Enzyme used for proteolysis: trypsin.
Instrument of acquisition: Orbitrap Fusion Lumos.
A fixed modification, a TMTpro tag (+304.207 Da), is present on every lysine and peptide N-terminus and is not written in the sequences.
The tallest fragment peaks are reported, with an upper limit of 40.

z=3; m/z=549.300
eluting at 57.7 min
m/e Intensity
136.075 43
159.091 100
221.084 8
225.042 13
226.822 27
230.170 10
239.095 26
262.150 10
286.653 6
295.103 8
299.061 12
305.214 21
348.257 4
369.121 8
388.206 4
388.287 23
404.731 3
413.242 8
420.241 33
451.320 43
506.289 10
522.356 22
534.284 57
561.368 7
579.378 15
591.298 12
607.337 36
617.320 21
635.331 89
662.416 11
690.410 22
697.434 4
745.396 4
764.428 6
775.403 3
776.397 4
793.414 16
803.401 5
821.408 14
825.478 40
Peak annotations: imm(W) at 159.09, b3 at 635.33, b2 at 534.28, y1 at 451.32, imm(Y) at 136.08, y5 at 825.48, a3 at 607.34, b1 at 420.24, y2 at 522.36, tag ion at 305.21, b3-H2O at 617.32, a4 at 793.41, y3 at 579.38, b4 at 821.41, y4 at 662.42, y5++ at 413.24, y3-H2O at 561.37, b4-H2O at 803.40, y5-NH3++ at 404.73
Ranking:
- DNTWYT[-18.0106]GAK: 90%
Modified residues: dehydration on T6 | Order not shown by the fragments: none